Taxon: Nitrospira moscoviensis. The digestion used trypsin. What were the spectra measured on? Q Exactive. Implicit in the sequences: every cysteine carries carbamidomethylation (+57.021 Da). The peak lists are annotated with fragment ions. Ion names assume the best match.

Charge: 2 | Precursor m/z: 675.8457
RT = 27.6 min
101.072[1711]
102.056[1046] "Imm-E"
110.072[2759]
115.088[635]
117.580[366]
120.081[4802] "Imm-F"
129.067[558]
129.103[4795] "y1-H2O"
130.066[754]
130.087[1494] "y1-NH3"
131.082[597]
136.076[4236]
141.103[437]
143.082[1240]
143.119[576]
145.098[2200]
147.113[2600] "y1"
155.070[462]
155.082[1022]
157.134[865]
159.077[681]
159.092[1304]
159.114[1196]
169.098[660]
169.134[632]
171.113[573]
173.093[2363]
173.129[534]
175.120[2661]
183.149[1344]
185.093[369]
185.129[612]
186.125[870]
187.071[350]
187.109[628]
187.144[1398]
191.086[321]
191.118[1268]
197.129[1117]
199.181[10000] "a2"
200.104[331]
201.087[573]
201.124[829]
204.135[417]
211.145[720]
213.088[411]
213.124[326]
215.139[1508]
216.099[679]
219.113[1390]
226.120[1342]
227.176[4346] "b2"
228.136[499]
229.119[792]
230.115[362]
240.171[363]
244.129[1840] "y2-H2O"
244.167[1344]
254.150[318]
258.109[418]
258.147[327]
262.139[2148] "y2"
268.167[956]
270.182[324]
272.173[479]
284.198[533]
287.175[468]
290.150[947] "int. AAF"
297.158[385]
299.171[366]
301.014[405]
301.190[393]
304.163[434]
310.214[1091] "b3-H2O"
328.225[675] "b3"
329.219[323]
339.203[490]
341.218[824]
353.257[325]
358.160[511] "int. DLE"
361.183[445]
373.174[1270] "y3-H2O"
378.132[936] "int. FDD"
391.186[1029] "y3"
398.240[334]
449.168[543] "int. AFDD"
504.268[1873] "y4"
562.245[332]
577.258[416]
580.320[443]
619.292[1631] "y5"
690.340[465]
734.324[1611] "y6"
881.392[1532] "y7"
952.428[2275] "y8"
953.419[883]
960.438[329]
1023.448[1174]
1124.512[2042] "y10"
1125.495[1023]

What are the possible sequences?
ILTAAFDDLEDK - near certain, 99%

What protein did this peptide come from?
CHASE3 domain-containing protein (NITMOv2_4532, A0A0K2GJ01), residues 154 to 165.

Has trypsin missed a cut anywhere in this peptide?
No site was missed.

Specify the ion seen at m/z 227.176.
The signal at m/z 227.176 corresponds to b2, namely the first 2 residues (IL), charge 1+.